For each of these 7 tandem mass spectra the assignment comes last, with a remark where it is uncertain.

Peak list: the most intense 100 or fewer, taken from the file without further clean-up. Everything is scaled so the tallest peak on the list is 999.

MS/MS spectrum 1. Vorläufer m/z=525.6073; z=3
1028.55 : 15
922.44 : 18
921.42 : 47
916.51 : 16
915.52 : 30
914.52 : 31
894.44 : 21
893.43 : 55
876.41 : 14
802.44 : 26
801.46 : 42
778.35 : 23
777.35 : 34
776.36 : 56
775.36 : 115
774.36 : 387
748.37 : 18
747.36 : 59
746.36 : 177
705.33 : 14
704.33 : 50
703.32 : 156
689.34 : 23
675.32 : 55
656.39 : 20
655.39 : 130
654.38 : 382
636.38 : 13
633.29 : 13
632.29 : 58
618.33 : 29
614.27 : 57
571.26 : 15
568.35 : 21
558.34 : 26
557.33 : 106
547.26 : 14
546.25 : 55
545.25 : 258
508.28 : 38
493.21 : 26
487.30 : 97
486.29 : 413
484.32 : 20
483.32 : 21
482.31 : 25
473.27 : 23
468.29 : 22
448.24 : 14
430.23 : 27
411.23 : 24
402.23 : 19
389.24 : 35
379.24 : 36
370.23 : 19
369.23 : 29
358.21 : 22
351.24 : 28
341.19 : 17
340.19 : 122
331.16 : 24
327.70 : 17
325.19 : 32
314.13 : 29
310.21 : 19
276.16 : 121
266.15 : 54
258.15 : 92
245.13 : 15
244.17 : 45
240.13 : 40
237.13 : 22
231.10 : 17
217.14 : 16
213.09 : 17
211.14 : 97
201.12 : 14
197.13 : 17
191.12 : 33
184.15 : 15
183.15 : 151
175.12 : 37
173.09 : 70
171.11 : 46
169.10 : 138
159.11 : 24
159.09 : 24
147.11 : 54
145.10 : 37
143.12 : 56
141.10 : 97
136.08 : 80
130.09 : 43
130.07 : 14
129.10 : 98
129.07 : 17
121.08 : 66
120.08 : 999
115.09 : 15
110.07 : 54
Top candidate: C[Propionamide]RVN[Deamidated]SAAFPAPIEK
Certainty: near certain, 99%
Formula: C69H111N19O21S
Explained intensity: 80%
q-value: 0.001
Matched peaks:
mz,ion
120.08,Imm-F
121.08,Imm-F isotope
129.10,y1-H2O
130.09,y1-NH3
141.10,internal PA-CO
147.11,y1
169.10,internal PA
183.15,internal PI-CO
184.15,internal PI-CO isotope
211.14,internal PI
217.14,internal FP-CO
245.13,internal FP
258.15,y2-H2O
266.15,internal PAP
276.16,y2
314.13,b2-NH3
331.16,b2
340.19,internal PIE
341.19,internal PIE isotope
379.24,internal PAPI
389.24,y3
402.23,a3
430.23,b3
468.29,y4-H2O
486.29,y4
487.30,y4 isotope
508.28,internal PAPIE
545.25,b4
546.25,b4 isotope
547.26,b4 2nd isotope
557.33,y5
558.34,y5 isotope
614.27,b5-H2O
632.29,b5
633.29,b5 isotope
636.38,y6-H2O
654.38,y6
655.39,y6 isotope
656.39,y6 2nd isotope
675.32,a6
703.32,b6
704.33,b6 isotope
705.33,b6 2nd isotope
746.36,a7
747.36,a7 isotope
748.37,a7 2nd isotope
774.36,b7
775.36,b7 isotope
801.46,y7
893.43,a8
894.44,a8 isotope
921.42,b8

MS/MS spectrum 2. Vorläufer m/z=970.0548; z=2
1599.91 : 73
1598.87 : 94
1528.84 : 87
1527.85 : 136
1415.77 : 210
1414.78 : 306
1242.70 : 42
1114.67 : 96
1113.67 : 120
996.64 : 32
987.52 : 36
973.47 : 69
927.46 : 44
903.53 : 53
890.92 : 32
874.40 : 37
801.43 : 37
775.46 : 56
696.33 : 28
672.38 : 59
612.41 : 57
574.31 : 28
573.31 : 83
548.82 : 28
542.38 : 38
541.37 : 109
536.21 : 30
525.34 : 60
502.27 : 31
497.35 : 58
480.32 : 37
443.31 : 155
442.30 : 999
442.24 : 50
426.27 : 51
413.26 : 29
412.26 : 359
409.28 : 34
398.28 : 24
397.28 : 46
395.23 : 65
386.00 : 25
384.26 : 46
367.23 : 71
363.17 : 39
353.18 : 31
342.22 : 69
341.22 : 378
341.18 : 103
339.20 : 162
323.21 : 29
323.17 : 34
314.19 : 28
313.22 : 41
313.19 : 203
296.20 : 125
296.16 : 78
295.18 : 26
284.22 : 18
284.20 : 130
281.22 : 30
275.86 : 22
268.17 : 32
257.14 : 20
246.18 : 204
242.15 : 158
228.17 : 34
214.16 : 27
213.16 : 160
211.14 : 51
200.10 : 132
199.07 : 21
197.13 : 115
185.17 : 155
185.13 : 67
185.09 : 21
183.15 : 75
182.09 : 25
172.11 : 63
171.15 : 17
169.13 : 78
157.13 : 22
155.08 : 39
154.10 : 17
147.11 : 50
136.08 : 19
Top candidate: VLQALGS[Formyl]EPIQYAVPVVK
Certainty: very likely, 85%
Formula: C90H147N21O26
Explained intensity: 77%
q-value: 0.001
Matched peaks:
mz,ion
136.08,Imm-Y
147.11,y1
157.13,internal AL-CO
169.13,internal VP-CO
172.11,internal QA-CO
183.15,internal PI-CO
185.13,internal AL
185.17,a2
197.13,internal VP
200.10,internal QA
211.14,internal PI
213.16,b2
214.16,b2 isotope
228.17,y2-H2O
242.15,internal LQ
246.18,y2
268.17,internal AVP
296.20,internal VPV
313.19,internal LQA
313.22,a3
314.19,internal LQA isotope
323.21,b3-H2O
339.20,internal PIQ
341.22,b3
342.22,b3 isotope
363.17,internal QYA
367.23,internal AVPV
384.26,a4
395.23,b4-NH3
412.26,b4
413.26,b4 isotope
426.27,internal LQAL
442.30,y4
443.31,y4 isotope
497.35,a5
502.27,internal PIQY
525.34,b5
541.37,y5
542.38,y5 isotope
573.31,internal PIQYA
574.31,internal PIQYA isotope
612.41,y6
672.38,internal PIQYAV
903.53,y8
1113.67,y10
1114.67,y10 isotope
1242.70,y11
1414.78,y13
1527.85,y14
1598.87,y15

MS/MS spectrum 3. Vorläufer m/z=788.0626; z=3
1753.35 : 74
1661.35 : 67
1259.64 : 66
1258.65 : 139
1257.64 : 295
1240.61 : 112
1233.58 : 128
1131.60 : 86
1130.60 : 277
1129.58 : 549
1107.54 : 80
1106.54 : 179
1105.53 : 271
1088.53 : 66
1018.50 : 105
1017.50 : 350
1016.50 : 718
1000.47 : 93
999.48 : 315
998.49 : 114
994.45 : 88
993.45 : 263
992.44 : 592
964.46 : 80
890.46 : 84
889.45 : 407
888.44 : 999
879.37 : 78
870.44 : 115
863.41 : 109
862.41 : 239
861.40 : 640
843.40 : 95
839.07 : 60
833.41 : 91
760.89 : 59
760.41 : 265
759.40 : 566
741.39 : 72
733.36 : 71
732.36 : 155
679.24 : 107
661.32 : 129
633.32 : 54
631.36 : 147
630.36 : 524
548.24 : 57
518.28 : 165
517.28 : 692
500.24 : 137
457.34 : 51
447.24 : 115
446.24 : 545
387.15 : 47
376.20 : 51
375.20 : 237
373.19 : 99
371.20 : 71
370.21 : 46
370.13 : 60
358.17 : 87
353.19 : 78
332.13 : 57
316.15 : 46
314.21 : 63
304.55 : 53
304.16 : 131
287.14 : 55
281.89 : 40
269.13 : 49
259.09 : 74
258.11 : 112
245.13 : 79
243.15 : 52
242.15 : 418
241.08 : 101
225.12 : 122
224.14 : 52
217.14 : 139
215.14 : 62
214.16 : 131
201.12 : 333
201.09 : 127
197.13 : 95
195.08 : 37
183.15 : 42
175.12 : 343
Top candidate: LK[Lactyl]SMEAEMIQLQEELAAAER
Certainty: likely, 75%
Matched peaks:
mz,ion
175.12,y1
201.09,internal EA
201.12,b3++
214.16,internal IQ-CO
217.14,internal MI-CO
241.08,internal EE-H2O
242.15,internal IQ
243.15,internal IQ isotope
245.13,internal MI
258.11,internal QE
259.09,internal EE
287.14,y2-NH3
304.16,y2
314.21,b2
332.13,internal MEA
358.17,y3-NH3
370.21,internal QLQ
371.20,y7-H2O++
373.19,internal MIQ
375.20,y3
387.15,internal QEE
446.24,y4
447.24,y4 isotope
500.24,y5-NH3
517.28,y5
518.28,y5 isotope
548.24,internal K[Lactyl]SME
630.36,y6
631.36,y6 isotope
661.32,b5
732.36,b6
733.36,b6 isotope
741.39,y7-H2O
759.40,y7
760.41,y7 isotope
833.41,a7
843.40,b7-H2O
861.40,b7
862.41,b7 isotope
863.41,b7 2nd isotope
870.44,y8-H2O
888.44,y8
889.45,y8 isotope
992.44,b8
993.45,b8 isotope
994.45,b8 2nd isotope
998.49,y9-H2O
999.48,y9-NH3
1000.47,y9-NH3 isotope
1016.50,y9
1105.53,b9
1106.54,b9 isotope
1107.54,b9 2nd isotope
1129.58,y10
1233.58,b10
1240.61,y11-NH3
1257.64,y11
1258.65,y11 isotope

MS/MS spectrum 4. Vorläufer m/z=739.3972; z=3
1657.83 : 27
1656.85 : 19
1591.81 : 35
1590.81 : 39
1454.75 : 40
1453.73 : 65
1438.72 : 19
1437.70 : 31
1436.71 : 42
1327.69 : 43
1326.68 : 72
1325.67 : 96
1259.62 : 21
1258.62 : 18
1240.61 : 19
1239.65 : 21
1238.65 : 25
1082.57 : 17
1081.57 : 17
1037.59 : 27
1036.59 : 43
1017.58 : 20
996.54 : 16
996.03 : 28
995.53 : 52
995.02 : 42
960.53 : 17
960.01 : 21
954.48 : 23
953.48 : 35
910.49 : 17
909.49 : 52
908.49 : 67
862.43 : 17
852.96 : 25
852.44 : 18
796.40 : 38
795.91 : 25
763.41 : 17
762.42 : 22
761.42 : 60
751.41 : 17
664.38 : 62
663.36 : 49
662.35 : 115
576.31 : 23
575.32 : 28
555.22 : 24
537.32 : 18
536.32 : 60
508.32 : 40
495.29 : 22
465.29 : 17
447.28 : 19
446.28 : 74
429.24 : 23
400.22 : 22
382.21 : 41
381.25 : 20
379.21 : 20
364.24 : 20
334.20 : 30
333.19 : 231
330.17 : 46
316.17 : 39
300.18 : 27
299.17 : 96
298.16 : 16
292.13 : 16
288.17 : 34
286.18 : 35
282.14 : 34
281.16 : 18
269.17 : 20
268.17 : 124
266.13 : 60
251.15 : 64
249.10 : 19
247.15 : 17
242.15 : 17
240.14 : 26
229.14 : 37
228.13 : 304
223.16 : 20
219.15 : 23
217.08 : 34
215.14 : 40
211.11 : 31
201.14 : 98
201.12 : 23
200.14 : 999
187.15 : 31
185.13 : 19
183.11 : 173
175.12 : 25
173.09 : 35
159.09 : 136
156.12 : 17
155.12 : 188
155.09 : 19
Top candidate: NIATLLHQSSDKFVSELWK
Certainty: near certain, 99%
Formula: C101H158N26O30
Explained intensity: 76%
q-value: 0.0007
Peptide ends: one end was not made by the enzyme
Matched peaks:
mz,ion
159.09,Imm-W
173.09,internal AT
185.13,internal IA
187.15,internal TL-CO
200.14,a2
201.14,a2 isotope
211.11,b2-NH3
215.14,internal TL
217.08,internal SE
219.15,internal FV-CO
223.16,internal LH-CO
228.13,b2
229.14,b2 isotope
247.15,internal FV
251.15,internal LH
266.13,internal HQ
268.17,internal IAT-H2O
269.17,internal IAT-H2O isotope
281.16,b3-H2O
282.14,b3-NH3
286.18,internal IAT
299.17,b3
300.18,b3 isotope
316.17,y2-NH3
330.17,internal SEL
333.19,y2
334.20,y2 isotope
364.24,internal LLH
379.21,internal LHQ
382.21,b4-H2O
400.22,b4
429.24,internal VSEL
446.28,y3
447.28,y3 isotope
465.29,internal TLLH
495.29,b5-H2O
575.32,y4
576.31,y9++
662.35,y5
663.36,y5 isotope
761.42,y6
762.42,y6 isotope
795.91,y13++
852.44,y14++
908.49,y7
909.49,y7 isotope
910.49,y7 2nd isotope
960.53,b9-H2O
995.02,y17++
995.53,y17++ isotope
996.03,y17++ 2nd isotope
1036.59,y8
1238.65,y10
1239.65,y10 isotope
1325.67,y11
1326.68,y11 isotope
1327.69,y11 2nd isotope
1436.71,y12-NH3
1453.73,y12
1454.75,y12 isotope
1590.81,y13
1591.81,y13 isotope

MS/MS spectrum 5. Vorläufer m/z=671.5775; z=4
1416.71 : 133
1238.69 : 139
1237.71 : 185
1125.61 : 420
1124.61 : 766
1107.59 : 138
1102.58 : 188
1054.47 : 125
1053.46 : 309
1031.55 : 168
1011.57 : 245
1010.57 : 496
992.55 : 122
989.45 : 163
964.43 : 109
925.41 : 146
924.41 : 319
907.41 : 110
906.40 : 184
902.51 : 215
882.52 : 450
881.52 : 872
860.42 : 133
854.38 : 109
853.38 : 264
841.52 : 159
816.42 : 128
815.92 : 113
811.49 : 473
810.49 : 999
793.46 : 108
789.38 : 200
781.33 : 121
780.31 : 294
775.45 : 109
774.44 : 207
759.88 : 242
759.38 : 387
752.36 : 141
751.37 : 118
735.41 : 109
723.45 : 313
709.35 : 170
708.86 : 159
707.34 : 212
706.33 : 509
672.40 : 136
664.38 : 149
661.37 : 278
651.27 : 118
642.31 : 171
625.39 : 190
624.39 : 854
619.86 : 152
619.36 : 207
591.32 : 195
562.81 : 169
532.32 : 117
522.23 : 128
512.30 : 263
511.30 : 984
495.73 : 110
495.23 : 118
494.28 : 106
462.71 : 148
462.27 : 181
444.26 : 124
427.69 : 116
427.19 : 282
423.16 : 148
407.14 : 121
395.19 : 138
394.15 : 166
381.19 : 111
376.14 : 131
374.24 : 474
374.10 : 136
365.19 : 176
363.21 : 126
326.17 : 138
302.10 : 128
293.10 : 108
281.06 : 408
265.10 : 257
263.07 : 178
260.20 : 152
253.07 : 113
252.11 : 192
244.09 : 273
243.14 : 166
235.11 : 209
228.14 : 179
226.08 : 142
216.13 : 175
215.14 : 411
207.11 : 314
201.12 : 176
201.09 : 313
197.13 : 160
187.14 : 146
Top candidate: FSKVEDM[Oxidation]AELTC[Trioxidation]LNEASVLHNLR
Certainty: long shot, 30%
Matched peaks:
mz,ion
207.11,a2
235.11,b2
363.21,b3
427.19,b7++
427.69,b7++ isotope
444.26,b4-H2O
462.27,b4
462.71,b8++
591.32,b5
706.33,b6
707.34,b6 isotope
708.86,y12++
759.38,y13++
759.88,y13++ isotope
789.38,b7-CH4SO
815.92,y14++
816.42,y14++ isotope
853.38,b7
854.38,b7 isotope
860.42,b8-CH4SO
906.40,b8-H2O
907.41,b8-H2O isotope
924.41,b8
925.41,b8 isotope
989.45,y17++
1053.46,b9
1054.47,b9 isotope
1416.71,y12

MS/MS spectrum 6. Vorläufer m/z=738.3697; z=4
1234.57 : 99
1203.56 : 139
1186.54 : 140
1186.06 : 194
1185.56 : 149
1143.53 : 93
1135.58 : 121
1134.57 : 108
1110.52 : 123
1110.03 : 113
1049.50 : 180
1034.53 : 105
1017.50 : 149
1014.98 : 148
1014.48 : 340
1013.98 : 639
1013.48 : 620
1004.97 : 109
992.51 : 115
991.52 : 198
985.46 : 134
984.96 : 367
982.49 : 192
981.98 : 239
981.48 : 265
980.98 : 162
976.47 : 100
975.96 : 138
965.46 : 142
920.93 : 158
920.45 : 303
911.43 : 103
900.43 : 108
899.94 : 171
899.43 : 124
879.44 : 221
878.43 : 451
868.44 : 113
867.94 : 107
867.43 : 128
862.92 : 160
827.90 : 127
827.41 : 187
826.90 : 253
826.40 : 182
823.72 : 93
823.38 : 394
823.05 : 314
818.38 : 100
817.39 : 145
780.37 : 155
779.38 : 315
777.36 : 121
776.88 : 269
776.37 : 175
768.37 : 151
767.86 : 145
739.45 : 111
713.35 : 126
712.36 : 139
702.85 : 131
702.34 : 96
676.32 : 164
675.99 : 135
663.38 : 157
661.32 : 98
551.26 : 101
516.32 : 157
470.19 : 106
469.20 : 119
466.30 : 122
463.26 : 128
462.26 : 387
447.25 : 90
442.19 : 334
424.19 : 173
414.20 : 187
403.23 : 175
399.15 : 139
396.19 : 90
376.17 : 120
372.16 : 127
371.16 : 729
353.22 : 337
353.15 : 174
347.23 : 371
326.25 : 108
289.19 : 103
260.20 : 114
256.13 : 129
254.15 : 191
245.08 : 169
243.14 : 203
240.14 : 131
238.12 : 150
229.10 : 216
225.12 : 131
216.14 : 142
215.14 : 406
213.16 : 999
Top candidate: VIISAPSADAPMFVM[Oxidation]GVNHEKYDN[Deamidated]SLK
Certainty: very likely, 90%
Could also be: VIISAPSADAPM[Oxidation]FVMGVNHEKYDN[Deamidated]SLK - long shot, 5%
Positional isomers that this scan does not fully resolve.
Formula: C130H204N32O42S2
Explained intensity: 47%
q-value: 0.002
Matched peaks (first sequence):
mz,ion
213.16,b2
238.12,internal SAP-H2O
256.13,internal SAP
260.20,y2
326.25,b3
347.23,y3
371.16,internal PSAD
372.16,internal PSAD isotope
376.17,internal PMF
442.19,internal PSADA
462.26,y4
466.30,b5-H2O
675.99,y17+++
676.32,y17+++ isotope
702.85,y12++
776.37,y13++
776.88,y13++ isotope
817.39,y14-NH3++
823.05,y22+++
823.38,y22+++ isotope
823.72,y22+++ 2nd isotope
867.43,y15-CH4SO++
867.94,y15-CH4SO++ isotope
868.44,y15-CH4SO++ 2nd isotope
899.43,y15++
899.94,y15++ isotope
900.43,y15++ 2nd isotope
981.48,y17-CH4SO++
981.98,y17-CH4SO++ isotope
1004.97,y17-NH3++
1013.48,y17++
1013.98,y17++ isotope
1014.48,y17++ 2nd isotope
1014.98,y17++ 3rd isotope
1135.58,b12-H2O
1185.56,y21++
1186.06,y21++ isotope

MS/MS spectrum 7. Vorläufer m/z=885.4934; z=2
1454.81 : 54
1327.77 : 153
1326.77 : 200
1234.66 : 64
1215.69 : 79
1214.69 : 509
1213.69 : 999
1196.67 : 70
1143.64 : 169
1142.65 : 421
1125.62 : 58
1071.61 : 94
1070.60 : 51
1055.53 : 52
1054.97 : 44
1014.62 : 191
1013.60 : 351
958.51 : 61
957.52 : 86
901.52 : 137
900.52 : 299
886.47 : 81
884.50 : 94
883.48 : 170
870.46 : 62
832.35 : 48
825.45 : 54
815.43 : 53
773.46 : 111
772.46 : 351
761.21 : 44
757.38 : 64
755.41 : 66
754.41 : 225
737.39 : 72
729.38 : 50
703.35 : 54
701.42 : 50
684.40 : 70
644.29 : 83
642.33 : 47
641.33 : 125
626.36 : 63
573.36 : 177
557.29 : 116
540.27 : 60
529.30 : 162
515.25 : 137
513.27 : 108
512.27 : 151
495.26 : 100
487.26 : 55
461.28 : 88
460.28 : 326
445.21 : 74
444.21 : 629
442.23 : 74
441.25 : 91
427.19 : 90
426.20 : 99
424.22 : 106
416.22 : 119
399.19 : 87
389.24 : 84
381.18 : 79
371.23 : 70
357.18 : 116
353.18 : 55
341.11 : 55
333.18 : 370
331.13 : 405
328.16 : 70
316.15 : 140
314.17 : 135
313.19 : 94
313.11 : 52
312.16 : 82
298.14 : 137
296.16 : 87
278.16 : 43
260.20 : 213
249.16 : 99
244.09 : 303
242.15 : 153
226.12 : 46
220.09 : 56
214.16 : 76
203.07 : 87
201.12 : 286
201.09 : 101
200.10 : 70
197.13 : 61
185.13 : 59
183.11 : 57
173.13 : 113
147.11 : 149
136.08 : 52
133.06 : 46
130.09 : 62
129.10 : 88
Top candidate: LSDQIAELQAQIAELK
Certainty: near certain, 99%
Formula: C77H132N20O27
Explained intensity: 72%
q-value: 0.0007
Peptide ends: one end was not made by the enzyme
Matched peaks:
mz,ion
129.10,y1-H2O
130.09,y1-NH3
147.11,y1
173.13,a2
183.11,b2-H2O
185.13,internal IA
200.10,internal QA
201.09,internal AE
201.12,b2
203.07,internal SD
214.16,internal QI-CO
242.15,internal QI
244.09,internal DQ
260.20,y2
296.16,internal IAE-H2O
298.14,b3-H2O
313.11,internal SDQ-H2O
313.19,internal QIA
314.17,internal IAE
316.15,b3
328.16,internal QAQ
331.13,internal SDQ
357.18,internal DQI
371.23,y3-H2O
389.24,y3
416.22,a4
426.20,b4-H2O
427.19,b4-NH3
441.25,internal LQAQ
442.23,internal QIAE
444.21,b4
445.21,b4 isotope
460.28,y4
461.28,y4 isotope
529.30,a5
540.27,b5-NH3
557.29,b5
573.36,y5
684.40,y6-NH3
701.42,y6
729.38,a7
757.38,b7
772.46,y7
773.46,y7 isotope
870.46,b8
900.52,y8
901.52,y8 isotope
1013.60,y9
1125.62,y10-NH3
1142.65,y10
1143.64,y10 isotope
1196.67,y11-NH3
1213.69,y11
1214.69,y11 isotope
1215.69,y11 2nd isotope
1326.77,y12
1327.77,y12 isotope

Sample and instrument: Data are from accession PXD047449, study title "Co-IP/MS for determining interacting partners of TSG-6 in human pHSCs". The sample was obtained from Homo sapiens. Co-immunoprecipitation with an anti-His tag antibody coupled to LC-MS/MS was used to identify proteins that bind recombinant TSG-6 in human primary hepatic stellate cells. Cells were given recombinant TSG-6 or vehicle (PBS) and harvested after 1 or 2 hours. The sample: material: primary hepatic stellate cells; treatment: vehicle (PBS); time: 1 h; extract: anti-His tag co-immunoprecipitation. Proteolysis: trypsin. MS/MS on Orbitrap Fusion, fragmentation by HCD.